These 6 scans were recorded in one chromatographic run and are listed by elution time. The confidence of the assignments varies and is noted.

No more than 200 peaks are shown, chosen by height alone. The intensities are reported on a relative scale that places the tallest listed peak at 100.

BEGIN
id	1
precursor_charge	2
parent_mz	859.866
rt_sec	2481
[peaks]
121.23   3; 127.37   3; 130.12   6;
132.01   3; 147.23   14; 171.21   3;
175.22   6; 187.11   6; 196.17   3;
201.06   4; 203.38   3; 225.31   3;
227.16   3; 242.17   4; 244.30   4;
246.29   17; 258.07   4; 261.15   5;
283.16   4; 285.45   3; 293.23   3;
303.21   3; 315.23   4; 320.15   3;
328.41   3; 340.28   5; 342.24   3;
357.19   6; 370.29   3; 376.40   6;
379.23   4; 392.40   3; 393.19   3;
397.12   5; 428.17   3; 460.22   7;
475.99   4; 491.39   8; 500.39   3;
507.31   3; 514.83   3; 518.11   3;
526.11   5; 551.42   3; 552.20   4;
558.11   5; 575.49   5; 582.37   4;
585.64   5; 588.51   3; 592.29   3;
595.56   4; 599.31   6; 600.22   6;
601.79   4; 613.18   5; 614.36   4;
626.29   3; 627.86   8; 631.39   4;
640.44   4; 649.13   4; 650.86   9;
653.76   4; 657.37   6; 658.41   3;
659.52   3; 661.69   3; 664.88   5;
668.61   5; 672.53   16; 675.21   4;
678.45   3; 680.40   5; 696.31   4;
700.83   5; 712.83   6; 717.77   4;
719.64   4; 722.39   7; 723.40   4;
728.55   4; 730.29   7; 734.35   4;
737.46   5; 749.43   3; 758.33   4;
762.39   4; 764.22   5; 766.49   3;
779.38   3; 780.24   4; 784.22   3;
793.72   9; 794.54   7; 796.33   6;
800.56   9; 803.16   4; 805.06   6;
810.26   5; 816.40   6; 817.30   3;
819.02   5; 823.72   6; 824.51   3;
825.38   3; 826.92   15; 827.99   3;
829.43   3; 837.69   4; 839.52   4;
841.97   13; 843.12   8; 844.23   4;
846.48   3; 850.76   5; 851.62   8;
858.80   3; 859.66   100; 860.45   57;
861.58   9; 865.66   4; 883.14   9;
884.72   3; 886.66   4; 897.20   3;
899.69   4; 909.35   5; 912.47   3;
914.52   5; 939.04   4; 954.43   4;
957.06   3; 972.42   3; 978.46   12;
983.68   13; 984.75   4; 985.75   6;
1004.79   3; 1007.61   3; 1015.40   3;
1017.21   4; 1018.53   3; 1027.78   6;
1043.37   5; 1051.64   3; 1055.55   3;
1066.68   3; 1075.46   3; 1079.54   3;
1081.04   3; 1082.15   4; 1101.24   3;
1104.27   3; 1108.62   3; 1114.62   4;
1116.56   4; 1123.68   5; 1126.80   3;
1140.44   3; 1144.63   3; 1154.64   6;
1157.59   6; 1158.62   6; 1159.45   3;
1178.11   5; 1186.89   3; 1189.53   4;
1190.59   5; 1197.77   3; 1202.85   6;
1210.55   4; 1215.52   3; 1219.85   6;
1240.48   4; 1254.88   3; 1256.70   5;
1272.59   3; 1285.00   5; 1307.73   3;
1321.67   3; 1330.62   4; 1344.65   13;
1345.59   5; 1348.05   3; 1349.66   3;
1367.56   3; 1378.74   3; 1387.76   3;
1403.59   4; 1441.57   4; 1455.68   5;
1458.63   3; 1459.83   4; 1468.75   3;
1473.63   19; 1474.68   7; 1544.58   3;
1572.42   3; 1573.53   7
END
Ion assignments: none
Sequence: not identified
Measured neutral mass: 1717.717 Da

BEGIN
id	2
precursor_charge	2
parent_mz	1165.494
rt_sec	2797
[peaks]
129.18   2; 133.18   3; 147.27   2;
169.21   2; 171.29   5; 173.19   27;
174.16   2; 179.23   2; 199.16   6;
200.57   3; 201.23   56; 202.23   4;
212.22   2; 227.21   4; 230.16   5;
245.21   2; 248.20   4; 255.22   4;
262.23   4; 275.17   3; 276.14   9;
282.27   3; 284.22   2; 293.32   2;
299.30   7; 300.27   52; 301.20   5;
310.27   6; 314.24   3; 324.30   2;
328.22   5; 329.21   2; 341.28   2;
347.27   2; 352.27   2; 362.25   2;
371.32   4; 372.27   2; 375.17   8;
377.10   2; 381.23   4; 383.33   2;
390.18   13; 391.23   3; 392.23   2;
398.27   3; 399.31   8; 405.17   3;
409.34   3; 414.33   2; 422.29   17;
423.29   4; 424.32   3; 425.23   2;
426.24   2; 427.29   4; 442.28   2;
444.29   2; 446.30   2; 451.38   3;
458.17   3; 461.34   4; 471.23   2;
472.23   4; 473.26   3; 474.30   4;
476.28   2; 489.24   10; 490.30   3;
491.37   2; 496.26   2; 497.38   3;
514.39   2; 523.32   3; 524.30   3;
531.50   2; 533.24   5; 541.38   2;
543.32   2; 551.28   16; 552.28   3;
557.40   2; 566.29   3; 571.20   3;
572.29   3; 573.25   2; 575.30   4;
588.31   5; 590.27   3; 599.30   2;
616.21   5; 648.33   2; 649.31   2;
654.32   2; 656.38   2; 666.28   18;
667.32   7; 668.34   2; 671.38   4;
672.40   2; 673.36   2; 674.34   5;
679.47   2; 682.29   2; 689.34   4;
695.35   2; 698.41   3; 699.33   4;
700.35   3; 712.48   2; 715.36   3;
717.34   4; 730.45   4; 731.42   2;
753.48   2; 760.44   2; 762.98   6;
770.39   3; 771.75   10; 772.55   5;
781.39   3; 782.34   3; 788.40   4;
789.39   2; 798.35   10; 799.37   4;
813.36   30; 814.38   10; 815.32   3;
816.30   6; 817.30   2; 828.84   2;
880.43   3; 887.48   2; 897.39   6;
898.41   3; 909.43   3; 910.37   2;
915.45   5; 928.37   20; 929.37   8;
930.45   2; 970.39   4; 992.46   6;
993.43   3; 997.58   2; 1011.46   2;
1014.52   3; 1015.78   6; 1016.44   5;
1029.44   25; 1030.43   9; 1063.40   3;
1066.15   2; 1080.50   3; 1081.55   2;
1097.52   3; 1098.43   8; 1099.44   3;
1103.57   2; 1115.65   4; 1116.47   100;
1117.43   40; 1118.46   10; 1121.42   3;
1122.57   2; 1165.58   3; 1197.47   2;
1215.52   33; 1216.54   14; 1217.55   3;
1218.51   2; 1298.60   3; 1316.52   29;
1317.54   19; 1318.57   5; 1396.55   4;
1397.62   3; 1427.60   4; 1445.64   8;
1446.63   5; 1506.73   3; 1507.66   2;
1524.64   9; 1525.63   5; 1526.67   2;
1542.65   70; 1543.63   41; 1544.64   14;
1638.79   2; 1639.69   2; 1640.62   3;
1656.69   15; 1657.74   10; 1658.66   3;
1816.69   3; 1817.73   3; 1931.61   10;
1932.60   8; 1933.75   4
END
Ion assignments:
mz,ion
262.23,y2
422.29,y3
551.28,y4
666.28,y5
813.36,y6
928.37,y7
1029.44,y8
1116.47,y9
1215.52,y10
1316.52,y11
1445.64,y12
1542.65,y13
771.75,y13²⁺
1656.69,y14
1816.69,y15
1931.61,y16
201.23,b2
300.27,b3
399.31,b4
514.39,b5
674.34,b6
788.40,b7
1014.52,b9
1115.65,b10
129.18,y1-H2O
405.17,y3-NH3
533.24,y4-H2O
1298.60,y11-H2O
1427.60,y12-H2O
1524.64,y13-H2O
1638.79,y14-H2O
282.27,b3-H2O
381.23,b4-H2O
496.26,b5-H2O
497.38,b5-NH3
656.38,b6-H2O
770.39,b7-H2O
1097.52,b10-H2O
173.19,a2
371.32,a4
1098.43,y9-H2O or b10-NH3
423.29,y3 isotope
552.28,y4 isotope
667.32,y5 isotope
789.39,b7 isotope
814.38,y6 isotope
929.37,y7 isotope
1030.43,y8 isotope
1117.43,y9 isotope
1216.54,y10 isotope
1317.54,y11 isotope
1446.63,y12 isotope
1543.63,y13 isotope
1657.74,y14 isotope
1817.73,y15 isotope
1932.60,y16 isotope
Sequence: TVVVN[Deamidated]C[Carbamidomethyl]NPETVSTDFDEC[Carbamidomethyl]DK
Certainty: 99%
Runners-up: none close
Bond coverage: 17 of 19
Measured neutral mass: 2328.973 Da

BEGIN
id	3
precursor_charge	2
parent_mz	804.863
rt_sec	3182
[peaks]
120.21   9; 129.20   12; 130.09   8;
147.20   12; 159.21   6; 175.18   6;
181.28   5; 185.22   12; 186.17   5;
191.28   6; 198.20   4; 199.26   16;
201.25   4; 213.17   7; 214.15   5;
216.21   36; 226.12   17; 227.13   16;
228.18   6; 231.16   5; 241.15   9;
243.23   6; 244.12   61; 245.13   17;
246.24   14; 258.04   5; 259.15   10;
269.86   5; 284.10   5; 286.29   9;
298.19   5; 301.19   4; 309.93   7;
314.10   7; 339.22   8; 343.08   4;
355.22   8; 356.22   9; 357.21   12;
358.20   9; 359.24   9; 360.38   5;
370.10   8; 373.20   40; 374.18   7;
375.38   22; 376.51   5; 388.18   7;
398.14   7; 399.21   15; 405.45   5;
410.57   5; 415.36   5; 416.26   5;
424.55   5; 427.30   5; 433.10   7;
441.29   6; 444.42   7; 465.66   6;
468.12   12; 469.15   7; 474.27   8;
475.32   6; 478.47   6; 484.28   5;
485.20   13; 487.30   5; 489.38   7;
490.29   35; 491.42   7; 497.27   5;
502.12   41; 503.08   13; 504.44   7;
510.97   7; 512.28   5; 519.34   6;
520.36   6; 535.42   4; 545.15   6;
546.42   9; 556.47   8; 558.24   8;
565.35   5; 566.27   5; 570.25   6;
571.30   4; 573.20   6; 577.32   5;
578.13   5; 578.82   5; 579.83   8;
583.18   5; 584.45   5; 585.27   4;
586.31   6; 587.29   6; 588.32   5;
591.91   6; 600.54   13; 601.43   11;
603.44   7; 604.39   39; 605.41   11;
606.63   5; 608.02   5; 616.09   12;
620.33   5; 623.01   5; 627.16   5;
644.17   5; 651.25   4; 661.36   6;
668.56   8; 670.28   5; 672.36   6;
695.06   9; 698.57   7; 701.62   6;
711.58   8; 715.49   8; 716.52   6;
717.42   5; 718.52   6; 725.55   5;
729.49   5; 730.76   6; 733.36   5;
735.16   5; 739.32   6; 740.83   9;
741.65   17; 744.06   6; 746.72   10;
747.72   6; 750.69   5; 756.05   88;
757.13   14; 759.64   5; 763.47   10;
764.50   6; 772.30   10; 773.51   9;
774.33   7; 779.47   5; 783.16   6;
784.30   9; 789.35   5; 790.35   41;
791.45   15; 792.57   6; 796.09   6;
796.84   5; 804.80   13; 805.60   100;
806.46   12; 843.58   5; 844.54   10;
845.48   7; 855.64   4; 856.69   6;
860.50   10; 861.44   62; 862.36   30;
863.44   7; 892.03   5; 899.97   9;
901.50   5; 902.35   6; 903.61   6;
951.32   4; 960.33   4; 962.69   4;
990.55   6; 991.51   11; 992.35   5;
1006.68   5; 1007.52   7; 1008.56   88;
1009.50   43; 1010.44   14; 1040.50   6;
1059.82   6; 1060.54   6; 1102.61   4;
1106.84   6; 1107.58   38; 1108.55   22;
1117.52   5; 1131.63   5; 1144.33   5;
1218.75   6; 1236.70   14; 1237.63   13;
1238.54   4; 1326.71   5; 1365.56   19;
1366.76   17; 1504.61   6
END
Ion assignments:
mz,ion
147.20,y1
246.24,y2
375.38,y3
490.29,y4
604.39,y5
790.35,y6
861.44,y7
1008.56,y8
1107.58,y9
1236.70,y10
1365.56,y11
244.12,b2
373.20,b3
502.12,b4
129.20,y1-H2O
357.21,y3-H2O
586.31,y5-H2O
990.55,y8-H2O
991.51,y8-NH3
226.12,b2-H2O
355.22,b3-H2O
356.22,b3-NH3
484.28,b4-H2O
485.20,b4-NH3
583.18,b5-H2O
216.21,a2
474.27,a4
120.21,imm F
159.21,imm W
374.18,b3 isotope
376.51,y3 isotope
491.42,y4 isotope
503.08,b4 isotope
605.41,y5 isotope
791.45,y6 isotope
862.36,y7 isotope
992.35,y8-NH3 isotope
1009.50,y8 isotope
1108.55,y9 isotope
1237.63,y10 isotope
1366.76,y11 isotope
Sequence: NEEEVFAWNN[Deamidated]EVK
Certainty: 80%
Runners-up: NEEEVFAWN[Deamidated]NEVK (prob. 15%)
The peaks do not settle the modification site.
Measured neutral mass: 1607.711 Da

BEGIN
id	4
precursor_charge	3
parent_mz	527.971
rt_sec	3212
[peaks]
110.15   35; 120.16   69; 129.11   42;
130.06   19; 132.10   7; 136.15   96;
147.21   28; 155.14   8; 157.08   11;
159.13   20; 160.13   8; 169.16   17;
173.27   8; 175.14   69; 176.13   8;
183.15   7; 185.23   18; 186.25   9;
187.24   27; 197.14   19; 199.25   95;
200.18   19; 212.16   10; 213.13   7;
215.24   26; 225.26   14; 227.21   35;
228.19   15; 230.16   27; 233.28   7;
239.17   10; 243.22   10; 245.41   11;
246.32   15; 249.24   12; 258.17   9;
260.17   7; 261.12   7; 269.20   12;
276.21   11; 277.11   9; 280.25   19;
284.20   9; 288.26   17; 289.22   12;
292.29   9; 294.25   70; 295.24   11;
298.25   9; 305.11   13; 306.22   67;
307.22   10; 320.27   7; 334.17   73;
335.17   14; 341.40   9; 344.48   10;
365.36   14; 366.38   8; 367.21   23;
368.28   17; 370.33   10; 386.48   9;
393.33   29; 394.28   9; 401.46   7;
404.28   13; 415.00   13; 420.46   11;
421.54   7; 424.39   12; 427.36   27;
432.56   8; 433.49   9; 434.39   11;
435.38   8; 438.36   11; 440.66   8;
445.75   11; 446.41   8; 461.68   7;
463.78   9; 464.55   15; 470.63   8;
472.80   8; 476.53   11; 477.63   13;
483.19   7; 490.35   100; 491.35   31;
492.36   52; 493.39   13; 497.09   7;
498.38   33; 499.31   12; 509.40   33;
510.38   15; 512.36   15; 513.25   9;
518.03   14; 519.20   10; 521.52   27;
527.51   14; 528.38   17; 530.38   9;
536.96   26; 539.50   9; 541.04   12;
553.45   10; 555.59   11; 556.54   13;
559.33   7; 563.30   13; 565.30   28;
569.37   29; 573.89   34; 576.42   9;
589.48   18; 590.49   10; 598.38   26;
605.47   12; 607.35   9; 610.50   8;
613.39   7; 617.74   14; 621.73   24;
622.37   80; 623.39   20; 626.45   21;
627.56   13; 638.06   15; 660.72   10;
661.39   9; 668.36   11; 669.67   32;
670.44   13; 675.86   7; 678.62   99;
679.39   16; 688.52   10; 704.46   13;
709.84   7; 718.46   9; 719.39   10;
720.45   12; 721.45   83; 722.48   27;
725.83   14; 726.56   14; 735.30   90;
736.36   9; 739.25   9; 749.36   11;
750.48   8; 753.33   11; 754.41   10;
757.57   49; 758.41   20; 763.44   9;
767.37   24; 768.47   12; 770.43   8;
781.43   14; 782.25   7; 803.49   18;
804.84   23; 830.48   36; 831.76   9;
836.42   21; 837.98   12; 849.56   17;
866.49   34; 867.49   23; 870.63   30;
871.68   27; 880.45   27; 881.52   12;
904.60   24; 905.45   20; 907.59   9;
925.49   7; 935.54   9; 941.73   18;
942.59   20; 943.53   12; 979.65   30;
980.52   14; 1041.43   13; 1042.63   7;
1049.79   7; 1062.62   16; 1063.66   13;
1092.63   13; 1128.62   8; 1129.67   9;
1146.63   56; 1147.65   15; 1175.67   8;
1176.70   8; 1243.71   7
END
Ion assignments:
mz,ion
147.21,y1
294.25,y2
393.33,y3
490.35,y4
589.48,y5
688.52,y6
803.49,y7
904.60,y8
521.52,y9²⁺
1128.62,y10
678.62,y12²⁺
735.30,y13²⁺
227.21,b2
1092.63,b10
718.46,b13²⁺
129.11,y1-H2O
199.25,a2
110.15,imm H
120.16,imm F
394.28,y3 isotope
491.35,y4 isotope
Sequence: ILLNSHTDVVPVFK
Certainty: 99%
Runners-up: none close
Bond coverage: 12 of 13
Measured neutral mass: 1580.891 Da

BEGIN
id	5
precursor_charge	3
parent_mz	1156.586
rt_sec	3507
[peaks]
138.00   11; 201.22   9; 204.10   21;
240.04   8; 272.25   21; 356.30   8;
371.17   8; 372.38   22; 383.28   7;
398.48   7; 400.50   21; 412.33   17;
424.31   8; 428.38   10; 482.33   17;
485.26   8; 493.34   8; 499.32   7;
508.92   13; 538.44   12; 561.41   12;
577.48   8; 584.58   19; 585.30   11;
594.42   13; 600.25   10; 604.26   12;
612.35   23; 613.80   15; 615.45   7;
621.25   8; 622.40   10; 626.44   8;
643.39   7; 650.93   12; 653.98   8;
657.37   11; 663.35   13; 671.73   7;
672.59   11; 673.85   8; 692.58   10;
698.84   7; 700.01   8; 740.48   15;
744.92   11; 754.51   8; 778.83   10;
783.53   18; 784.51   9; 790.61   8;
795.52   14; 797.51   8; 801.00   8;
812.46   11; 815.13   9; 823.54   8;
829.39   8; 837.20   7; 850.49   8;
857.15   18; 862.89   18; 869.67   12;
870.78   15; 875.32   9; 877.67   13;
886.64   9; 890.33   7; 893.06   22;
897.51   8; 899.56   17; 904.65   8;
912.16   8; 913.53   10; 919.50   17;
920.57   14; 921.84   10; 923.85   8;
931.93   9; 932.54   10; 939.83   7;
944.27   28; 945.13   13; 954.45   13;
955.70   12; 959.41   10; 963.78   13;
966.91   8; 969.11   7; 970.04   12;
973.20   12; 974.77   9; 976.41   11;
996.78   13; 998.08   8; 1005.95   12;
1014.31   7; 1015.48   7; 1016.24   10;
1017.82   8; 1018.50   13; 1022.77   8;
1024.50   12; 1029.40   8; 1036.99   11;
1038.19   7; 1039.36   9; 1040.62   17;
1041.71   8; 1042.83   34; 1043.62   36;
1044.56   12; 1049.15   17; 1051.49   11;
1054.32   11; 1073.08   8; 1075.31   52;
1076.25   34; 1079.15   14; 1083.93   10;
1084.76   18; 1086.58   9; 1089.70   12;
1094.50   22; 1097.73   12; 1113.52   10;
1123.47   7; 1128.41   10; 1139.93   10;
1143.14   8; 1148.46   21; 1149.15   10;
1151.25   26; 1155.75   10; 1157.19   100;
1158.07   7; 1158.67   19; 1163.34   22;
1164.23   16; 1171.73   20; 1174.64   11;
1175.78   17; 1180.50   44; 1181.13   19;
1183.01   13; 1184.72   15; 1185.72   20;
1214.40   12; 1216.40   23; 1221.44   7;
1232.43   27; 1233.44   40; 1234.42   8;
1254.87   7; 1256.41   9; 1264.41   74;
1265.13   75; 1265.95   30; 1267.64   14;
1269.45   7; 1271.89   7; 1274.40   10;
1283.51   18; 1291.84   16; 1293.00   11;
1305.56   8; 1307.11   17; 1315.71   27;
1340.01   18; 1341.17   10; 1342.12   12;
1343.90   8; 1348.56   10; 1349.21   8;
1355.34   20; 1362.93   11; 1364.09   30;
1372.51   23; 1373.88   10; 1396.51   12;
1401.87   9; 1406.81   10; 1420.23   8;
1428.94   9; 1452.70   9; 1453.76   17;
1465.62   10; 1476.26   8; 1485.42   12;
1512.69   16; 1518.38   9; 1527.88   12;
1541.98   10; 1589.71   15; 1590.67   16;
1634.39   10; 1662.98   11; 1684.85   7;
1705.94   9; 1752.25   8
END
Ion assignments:
mz,ion
272.25,y2
600.25,y5
919.50,y8
1589.71,y14
976.41,y17²⁺
1075.31,y19²⁺
1180.50,y21²⁺
1216.40,y22²⁺
1264.41,y23²⁺
1372.51,y25²⁺
1428.94,y26²⁺
1634.39,y30²⁺
1684.85,y31²⁺
201.22,b2
371.17,b4
612.35,b6
1089.70,b21²⁺
1163.34,b22²⁺
482.33,y4-NH3 or b5-NH3
1485.42,y27²⁺ or b28²⁺
1590.67,y14 isotope
Sequence: VTGIQLLNTPAPLPTSC[Carbamidomethyl]N[Deamidated]PSDM[Oxidation]SHGYVTVKPR
Certainty: 60%
Runners-up: VTGIQLLNTPAPLPTSC[Carbamidomethyl]NPSDM[Oxidation]SHGYVTVKPR selected as M+1 (prob. 5%)
Either deamidation, or the instrument picked a heavier isotope.
Measured neutral mass: 3466.736 Da

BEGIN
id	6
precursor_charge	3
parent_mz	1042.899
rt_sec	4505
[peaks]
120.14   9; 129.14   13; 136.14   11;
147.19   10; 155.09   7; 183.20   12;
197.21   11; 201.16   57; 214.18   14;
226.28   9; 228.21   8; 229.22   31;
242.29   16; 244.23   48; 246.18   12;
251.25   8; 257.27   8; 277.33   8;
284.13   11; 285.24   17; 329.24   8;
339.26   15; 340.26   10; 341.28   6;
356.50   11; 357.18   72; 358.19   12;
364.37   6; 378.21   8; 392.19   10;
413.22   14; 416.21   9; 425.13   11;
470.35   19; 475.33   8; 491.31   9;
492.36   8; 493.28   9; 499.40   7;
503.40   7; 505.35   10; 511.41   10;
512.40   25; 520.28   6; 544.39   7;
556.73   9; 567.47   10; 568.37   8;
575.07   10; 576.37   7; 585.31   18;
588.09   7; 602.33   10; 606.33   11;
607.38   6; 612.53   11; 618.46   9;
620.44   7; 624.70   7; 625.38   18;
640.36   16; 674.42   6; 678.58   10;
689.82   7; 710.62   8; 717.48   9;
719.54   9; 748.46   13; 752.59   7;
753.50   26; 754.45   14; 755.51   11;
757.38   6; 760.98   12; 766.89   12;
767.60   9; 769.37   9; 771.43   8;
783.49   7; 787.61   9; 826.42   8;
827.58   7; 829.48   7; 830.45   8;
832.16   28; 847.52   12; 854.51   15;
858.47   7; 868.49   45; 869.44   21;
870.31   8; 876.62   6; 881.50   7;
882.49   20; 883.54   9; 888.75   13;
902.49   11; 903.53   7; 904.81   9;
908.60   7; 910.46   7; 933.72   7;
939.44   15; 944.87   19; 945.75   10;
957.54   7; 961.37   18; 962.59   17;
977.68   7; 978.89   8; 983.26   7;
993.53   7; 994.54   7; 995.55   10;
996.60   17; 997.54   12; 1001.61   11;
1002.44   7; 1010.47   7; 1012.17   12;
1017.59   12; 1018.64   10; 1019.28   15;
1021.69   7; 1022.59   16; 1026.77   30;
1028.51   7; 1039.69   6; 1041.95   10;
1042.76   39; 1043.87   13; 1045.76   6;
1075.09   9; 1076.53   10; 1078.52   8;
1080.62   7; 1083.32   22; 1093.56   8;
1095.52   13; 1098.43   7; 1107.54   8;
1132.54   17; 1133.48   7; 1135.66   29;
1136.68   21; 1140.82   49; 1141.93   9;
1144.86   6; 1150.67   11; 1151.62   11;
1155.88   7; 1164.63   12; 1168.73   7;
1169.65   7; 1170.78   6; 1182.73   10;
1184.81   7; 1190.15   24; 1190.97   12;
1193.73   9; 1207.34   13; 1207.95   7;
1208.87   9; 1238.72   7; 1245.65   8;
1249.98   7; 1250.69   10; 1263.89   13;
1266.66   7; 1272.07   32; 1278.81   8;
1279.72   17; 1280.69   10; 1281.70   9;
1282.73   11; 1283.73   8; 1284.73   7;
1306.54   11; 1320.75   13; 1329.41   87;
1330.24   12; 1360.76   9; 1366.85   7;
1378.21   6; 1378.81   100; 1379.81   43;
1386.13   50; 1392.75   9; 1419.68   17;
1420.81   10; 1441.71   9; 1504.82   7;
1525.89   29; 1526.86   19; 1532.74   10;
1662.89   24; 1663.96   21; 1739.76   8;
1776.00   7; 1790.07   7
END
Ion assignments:
mz,ion
147.19,y1
244.23,y2
771.43,y7
868.49,y8
996.60,y9
1095.52,y10
1182.73,y11
1378.81,y13
689.82,y13²⁺
1525.89,y14
1662.89,y15
832.16,y15²⁺
1776.00,y16
888.75,y16²⁺
1026.77,y18²⁺
1083.32,y19²⁺
1140.82,y20²⁺
1190.15,y21²⁺
1329.41,y23²⁺
229.22,b2
470.35,b4
847.52,b7
1238.72,b10
1207.34,b21²⁺
129.14,y1-H2O
1164.63,y11-H2O
829.48,b7-H2O
830.45,b7-NH3
1169.65,b20-H2O²⁺
201.16,a2
329.24,a3
339.26,y3-H2O or b3-H2O
357.18,b3 or y3
585.31,b5 or y5
1272.07,y22²⁺ or b22²⁺
1386.13,y24²⁺ or b24²⁺
120.14,imm F
136.14,imm Y
869.44,y8 isotope
997.54,y9 isotope
1379.81,y13 isotope
1526.86,y14 isotope
1663.96,y15 isotope
Sequence: N[Deamidated]LQLDYVDLYLIHFPVSVKPGEEVIPK
Certainty: 90%
Runners-up: none close
Bond coverage: 19 of 26
Measured neutral mass: 3125.675 Da

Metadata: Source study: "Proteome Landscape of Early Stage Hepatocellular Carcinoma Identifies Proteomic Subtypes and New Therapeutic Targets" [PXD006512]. Source organism: Homo sapiens. Proteomic profiling of tumor and paired non-tumor liver tissues from patients with early-stage hepatocellular carcinoma, used to define proteomic subtypes with different clinical outcomes and candidate therapeutic targets. Each sample was pre-fractionated and analysed label-free. The protease here was trypsin. The spectra come from Orbitrap Fusion, and fragmentation was by HCD. Fragment tolerance: 0.5 m/z.